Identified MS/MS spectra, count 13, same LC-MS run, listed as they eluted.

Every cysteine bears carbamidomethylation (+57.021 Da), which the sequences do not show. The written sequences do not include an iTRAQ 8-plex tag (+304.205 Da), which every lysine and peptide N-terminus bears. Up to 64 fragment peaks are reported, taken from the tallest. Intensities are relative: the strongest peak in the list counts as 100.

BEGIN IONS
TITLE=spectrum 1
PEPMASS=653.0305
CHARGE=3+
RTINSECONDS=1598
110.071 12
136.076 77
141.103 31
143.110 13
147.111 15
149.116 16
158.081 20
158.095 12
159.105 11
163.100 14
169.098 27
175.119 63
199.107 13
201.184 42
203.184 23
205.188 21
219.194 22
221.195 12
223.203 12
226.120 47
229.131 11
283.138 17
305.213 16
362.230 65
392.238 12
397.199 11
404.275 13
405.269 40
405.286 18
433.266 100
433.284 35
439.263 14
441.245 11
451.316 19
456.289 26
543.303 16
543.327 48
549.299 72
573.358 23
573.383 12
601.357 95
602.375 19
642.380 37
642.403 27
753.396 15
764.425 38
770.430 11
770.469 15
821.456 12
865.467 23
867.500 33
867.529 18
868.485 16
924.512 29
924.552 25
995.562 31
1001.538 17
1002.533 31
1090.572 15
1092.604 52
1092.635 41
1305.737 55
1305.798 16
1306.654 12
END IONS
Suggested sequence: GAPAYTPAGPQVSPLAR, probability 99%
Theoretical neutral mass: 1956.0736 Da
Interpreted peaks:
Y immonium 136.076
int AP-CO 141.103
y1-NH3 158.095
int AP 169.098
y1 175.119
int TP 199.107
y2-NH3 229.131
int GPQ 283.138
cleaved tag 305.213
b1 362.230
a2 405.269
b2 433.266
y4-NH3 439.263
y4 456.289
y5 543.327
b4 601.357
y6 642.403
b5 764.425
b6 865.467
y8 867.500
y9 924.512
y10 995.562
b9 1090.572
y11 1092.604

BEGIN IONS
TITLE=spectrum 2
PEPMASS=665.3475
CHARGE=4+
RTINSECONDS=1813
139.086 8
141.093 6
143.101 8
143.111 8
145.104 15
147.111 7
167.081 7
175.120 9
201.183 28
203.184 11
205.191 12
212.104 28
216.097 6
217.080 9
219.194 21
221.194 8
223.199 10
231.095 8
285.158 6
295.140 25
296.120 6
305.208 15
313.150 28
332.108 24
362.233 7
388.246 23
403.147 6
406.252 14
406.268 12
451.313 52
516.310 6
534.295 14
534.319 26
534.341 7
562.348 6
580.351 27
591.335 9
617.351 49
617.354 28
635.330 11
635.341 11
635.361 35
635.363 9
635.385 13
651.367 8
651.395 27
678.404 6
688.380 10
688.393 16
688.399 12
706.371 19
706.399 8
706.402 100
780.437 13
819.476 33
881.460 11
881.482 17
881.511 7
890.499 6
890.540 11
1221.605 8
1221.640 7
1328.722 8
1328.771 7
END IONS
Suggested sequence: TQTAIASEDMPNTLTEAEK, probability 99%
Theoretical neutral mass: 2657.3679 Da
Interpreted peaks:
int PNT-H2O 295.140
int PNT 313.150
int SED 332.108
b1 406.252
y1 451.313
b2-H2O 516.310
b2 534.319
y2-H2O 562.348
y2 580.351
b3-H2O 617.354
b3 635.363
y3 651.395
a4 678.404
b4-H2O 688.393
b4 706.402
y4 780.437
b5 819.476
y5 881.482
b6 890.540
b9 1221.640

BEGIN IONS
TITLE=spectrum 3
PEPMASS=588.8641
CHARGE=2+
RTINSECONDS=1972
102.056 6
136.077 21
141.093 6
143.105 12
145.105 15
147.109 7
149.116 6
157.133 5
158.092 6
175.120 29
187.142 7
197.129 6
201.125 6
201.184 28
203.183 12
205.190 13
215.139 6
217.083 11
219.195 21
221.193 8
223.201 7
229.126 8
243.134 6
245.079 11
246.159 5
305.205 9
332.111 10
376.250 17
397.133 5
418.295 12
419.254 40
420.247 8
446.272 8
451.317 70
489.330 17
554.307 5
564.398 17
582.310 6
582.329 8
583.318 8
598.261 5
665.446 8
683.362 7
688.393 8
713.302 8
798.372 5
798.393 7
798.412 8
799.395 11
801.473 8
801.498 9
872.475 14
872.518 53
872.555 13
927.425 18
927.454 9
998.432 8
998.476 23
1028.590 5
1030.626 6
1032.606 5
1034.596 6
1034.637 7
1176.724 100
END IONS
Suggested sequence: ALLESIAR, probability 90%
Theoretical neutral mass: 1175.7181 Da
Interpreted peaks:
E immonium 102.056
y1-NH3 158.092
y1 175.120
y2-NH3 229.126
y2 246.159
b1 376.250
y4 446.272
b2 489.330
y6 688.393
y7 801.473
parent 1176.724

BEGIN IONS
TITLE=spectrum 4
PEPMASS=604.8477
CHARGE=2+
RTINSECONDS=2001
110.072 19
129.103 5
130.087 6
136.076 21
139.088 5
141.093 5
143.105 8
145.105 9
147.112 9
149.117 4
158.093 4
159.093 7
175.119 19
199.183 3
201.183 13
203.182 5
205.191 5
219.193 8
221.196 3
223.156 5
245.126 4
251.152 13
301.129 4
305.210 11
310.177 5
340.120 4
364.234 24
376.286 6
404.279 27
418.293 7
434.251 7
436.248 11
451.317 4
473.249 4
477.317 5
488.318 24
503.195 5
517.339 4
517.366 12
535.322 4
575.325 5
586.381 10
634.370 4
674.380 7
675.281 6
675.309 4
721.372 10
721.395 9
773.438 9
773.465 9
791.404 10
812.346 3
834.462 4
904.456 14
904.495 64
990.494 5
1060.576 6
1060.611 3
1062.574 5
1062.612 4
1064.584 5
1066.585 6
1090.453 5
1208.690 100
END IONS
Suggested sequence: MVADIISR, probability 90%
Theoretical neutral mass: 1207.6901 Da
Interpreted peaks:
y1-NH3 158.093
y1 175.119
y2-NH3 245.126
cleaved tag 305.210
b1 436.248
y4 488.318
b2 535.322
y6 674.380
b4 721.395
y7 773.465
b5 834.462
parent 1208.690

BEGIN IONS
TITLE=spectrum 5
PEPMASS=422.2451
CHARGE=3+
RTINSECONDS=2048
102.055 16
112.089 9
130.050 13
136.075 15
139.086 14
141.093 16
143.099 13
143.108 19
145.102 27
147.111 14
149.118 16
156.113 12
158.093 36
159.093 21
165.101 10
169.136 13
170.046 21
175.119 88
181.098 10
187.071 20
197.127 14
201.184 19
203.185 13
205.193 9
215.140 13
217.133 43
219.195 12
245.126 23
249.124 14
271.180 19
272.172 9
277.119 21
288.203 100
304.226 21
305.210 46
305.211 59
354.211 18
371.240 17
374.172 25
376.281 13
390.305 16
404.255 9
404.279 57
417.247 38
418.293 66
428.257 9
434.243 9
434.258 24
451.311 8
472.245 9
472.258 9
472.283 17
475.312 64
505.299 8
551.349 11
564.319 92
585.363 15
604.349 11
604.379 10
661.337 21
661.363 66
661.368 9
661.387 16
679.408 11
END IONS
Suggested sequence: LGEPFELR, probability 99%
Theoretical neutral mass: 1263.7130 Da
Interpreted peaks:
E immonium 102.055
y1-NH3 158.093
y1 175.119
y2-NH3 271.180
y2 288.203
cleaved tag 305.211
int EPF 374.172
a1 390.305
y3 417.247
b1 418.293
b2 475.312
y4 564.319
b3 604.349
y5 661.368

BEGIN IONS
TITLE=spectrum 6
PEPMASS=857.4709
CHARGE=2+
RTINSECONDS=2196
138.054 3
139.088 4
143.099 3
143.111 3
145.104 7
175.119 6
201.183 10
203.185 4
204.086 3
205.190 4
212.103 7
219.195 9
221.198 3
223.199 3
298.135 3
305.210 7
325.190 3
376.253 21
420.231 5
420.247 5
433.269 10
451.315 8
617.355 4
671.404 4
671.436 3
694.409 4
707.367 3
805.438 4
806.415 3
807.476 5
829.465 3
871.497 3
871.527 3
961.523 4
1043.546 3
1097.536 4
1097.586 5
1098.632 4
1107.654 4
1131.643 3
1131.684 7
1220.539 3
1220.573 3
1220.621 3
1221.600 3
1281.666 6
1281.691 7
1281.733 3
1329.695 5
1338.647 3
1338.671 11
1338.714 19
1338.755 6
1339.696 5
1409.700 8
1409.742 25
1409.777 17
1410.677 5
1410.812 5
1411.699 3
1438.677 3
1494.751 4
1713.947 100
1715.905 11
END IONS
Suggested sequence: AGPSPEAELQALAR, probability 90%
Theoretical neutral mass: 1712.9364 Da
Interpreted peaks:
y1 175.119
cleaved tag 305.210
b1 376.253
b2 433.269
b4 617.355
y8 871.497
b8 1043.546
y10 1097.586
y12 1281.691
b11-NH3 1338.671
y13 1338.714
parent 1713.947

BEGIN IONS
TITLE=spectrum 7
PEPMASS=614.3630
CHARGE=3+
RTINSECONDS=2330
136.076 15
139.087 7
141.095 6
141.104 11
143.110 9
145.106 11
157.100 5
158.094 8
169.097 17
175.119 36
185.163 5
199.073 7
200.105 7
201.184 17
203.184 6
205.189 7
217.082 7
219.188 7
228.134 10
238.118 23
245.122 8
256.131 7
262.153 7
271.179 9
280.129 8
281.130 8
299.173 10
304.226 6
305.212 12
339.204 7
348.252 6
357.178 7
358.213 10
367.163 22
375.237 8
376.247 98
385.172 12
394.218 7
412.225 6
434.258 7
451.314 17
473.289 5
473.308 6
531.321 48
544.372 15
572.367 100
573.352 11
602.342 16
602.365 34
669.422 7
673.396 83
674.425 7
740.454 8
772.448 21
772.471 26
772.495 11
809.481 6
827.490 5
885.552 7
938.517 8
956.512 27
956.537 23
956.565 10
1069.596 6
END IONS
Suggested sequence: APVPASELVAAGVLSR, probability 99%
Theoretical neutral mass: 1840.0725 Da
Interpreted peaks:
int PA-CO 141.104
y1-NH3 158.094
int PA 169.097
y1 175.119
int SE-H2O 199.073
int AAG 200.105
int SE 217.082
int AGV 228.134
int PAS-H2O 238.118
y2-NH3 245.122
int PAS 256.131
y2 262.153
int VAAG 299.173
cleaved tag 305.212
a1 348.252
y3-NH3 358.213
y3 375.237
b1 376.247
int PASE 385.172
b2 473.308
y5 531.321
a3 544.372
b3 572.367
y6 602.365
b4 669.422
y7 673.396
b5 740.454
y8 772.471
b6-H2O 809.481
b6 827.490
y9 885.552
b7-H2O 938.517
b7 956.537

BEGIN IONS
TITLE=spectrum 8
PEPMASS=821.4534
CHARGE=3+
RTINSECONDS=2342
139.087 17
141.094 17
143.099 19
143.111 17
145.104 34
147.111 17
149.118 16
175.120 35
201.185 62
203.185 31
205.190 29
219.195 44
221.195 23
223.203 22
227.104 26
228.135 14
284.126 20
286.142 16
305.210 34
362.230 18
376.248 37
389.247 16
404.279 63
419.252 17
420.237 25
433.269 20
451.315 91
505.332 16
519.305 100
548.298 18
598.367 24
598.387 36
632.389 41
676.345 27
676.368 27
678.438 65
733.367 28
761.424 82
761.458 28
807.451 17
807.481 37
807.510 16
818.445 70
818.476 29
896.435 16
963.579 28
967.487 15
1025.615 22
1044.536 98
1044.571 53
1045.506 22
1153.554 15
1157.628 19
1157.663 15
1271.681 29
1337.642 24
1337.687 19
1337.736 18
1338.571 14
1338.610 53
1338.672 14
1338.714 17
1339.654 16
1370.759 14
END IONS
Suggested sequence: VDIEGPEINVEGVEGGLK, probability 99%
Theoretical neutral mass: 2461.3525 Da
Interpreted peaks:
int GGL 228.135
cleaved tag 305.210
b1 404.279
y1 451.315
b2 519.305
b3 632.389
y4 678.438
b4 761.424
y5 807.481
b5 818.445
y7 963.579
b7 1044.536
b8 1157.628
b9 1271.681
b10 1370.759

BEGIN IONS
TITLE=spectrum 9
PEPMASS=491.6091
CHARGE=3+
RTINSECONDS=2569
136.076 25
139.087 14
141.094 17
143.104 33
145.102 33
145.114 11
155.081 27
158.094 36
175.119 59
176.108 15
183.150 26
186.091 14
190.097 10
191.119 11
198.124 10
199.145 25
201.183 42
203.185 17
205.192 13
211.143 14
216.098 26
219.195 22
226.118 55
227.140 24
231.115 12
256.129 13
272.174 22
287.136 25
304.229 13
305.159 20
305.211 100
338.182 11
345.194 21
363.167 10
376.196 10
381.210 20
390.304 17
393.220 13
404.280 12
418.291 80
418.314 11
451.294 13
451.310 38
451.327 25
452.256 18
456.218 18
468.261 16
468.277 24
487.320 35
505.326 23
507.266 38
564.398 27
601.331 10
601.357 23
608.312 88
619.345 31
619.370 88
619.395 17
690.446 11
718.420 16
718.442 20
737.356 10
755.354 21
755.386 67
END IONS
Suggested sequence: ISNVFTNAFR, probability 99%
Theoretical neutral mass: 1471.8090 Da
Interpreted peaks:
y1-NH3 158.094
y1 175.119
int TNA 287.136
y2-NH3 305.159
cleaved tag 305.211
int FTN 363.167
y3-NH3 376.196
a1 390.304
y3 393.220
b1 418.291
b2-H2O 487.320
b2 505.326
y4 507.266
b3-H2O 601.357
y5 608.312
b3 619.370
a4 690.446
b4 718.442
y6 755.386

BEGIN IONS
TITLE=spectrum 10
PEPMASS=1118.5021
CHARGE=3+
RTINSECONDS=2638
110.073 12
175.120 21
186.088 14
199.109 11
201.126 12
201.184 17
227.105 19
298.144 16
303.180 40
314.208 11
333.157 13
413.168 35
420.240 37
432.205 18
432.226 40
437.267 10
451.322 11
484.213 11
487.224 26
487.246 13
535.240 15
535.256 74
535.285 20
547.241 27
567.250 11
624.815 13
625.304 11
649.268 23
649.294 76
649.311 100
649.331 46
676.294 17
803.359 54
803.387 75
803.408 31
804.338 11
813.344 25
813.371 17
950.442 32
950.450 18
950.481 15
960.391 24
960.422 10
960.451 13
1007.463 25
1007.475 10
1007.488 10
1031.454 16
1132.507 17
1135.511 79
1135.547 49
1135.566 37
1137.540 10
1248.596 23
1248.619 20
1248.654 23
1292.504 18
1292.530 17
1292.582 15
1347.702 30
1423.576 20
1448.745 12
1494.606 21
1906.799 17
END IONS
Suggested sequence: DDNPGFGQLVTPEADAMCTAFHENEQR, probability 99%
Theoretical neutral mass: 3352.5032 Da
Interpreted peaks:
H immonium 110.073
y1 175.120
y2 303.180
int LVT 314.208
int FGQ 333.157
int PEAD 413.168
b1 420.240
y3 432.226
b2 535.256
b3 649.311
b5 803.387
b6 950.450
b7 1007.475
b8 1135.547
b9 1248.619
b10 1347.702
b11 1448.745

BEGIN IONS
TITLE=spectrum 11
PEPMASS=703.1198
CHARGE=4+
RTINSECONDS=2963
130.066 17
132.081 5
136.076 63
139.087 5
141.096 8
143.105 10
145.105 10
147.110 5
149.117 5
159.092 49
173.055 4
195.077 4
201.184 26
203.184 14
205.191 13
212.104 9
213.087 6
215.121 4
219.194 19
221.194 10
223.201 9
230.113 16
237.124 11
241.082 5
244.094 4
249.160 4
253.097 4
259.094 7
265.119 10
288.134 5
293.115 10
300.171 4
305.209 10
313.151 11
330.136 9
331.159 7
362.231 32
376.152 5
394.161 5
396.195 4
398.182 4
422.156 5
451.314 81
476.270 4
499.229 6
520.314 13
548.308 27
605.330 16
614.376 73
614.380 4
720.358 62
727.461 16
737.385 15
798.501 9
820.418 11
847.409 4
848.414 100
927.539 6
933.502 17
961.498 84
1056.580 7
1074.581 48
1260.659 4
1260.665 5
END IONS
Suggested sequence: GWGDQLIWTQTYEEALYK, probability 99%
Theoretical neutral mass: 2808.4584 Da
Interpreted peaks:
Y immonium 136.076
W immonium 159.092
int GD 173.055
int TQ 230.113
int WT 288.134
int IW 300.171
cleaved tag 305.209
int TQT 331.159
b1 362.231
int TYE 394.161
y1 451.314
a2 520.314
b2 548.308
b3 605.330
y2 614.380
b4 720.358
y3 727.461
y4 798.501
a5 820.418
b5 848.414
y5 927.539
a6 933.502
b6 961.498
y6 1056.580
b7 1074.581
b8 1260.665

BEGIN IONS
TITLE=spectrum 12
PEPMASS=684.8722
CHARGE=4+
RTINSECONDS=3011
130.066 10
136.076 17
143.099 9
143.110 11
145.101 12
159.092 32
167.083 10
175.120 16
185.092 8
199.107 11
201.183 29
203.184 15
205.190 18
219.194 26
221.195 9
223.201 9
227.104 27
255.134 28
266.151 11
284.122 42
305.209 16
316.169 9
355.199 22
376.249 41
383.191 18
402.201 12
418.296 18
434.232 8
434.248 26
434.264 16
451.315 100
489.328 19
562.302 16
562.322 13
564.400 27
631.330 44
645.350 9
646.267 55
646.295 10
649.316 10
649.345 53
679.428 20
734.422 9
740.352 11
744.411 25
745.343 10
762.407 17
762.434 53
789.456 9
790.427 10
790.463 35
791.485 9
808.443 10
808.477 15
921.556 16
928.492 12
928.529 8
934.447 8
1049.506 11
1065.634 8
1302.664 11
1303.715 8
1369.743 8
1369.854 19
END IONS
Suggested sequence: EQSLPSVMGSIPEGVLEDIK, probability 90%
Theoretical neutral mass: 2735.4877 Da
Interpreted peaks:
int PEG 284.122
int GSIP 355.199
int PEGV 383.191
b1 434.248
y1 451.315
b2 562.322
y2 564.400
b3-H2O 631.330
b3 649.345
y3 679.428
b4-H2O 744.411
b4 762.434
y4-H2O 790.463
y4 808.477
y5 921.556
b6-H2O 928.492
b10-H2O 1302.664

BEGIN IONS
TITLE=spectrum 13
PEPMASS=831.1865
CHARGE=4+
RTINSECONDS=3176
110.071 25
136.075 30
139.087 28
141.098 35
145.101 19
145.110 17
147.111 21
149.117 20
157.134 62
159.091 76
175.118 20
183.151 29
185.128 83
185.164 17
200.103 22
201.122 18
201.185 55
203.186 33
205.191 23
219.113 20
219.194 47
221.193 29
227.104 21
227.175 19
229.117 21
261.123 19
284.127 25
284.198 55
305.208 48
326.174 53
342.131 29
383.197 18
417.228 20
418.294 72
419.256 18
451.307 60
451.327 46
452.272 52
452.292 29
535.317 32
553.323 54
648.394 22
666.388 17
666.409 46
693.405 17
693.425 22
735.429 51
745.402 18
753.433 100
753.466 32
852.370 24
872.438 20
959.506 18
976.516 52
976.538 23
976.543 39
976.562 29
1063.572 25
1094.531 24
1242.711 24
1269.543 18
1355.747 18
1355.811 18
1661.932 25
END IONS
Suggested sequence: FTLSPEDQGPLDIEWLLSPADNQK, probability 90%
Theoretical neutral mass: 3320.7390 Da
Interpreted peaks:
W immonium 159.091
int PED 342.131
b2-H2O 535.317
b2 553.323
b3-H2O 648.394
b3 666.409
y3 693.425
b4-H2O 735.429
b4 753.433
y6-NH3 959.506
y6 976.538
y7 1063.572

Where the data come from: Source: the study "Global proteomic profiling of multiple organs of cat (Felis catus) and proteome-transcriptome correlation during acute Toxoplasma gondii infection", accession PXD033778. The biological material was derived from Felis catus. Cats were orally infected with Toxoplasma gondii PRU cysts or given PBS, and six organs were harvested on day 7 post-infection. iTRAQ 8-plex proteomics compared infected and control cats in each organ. The sample: time: 7 days post-infection. Proteolysis: trypsin. Instrument | TripleTOF 5600.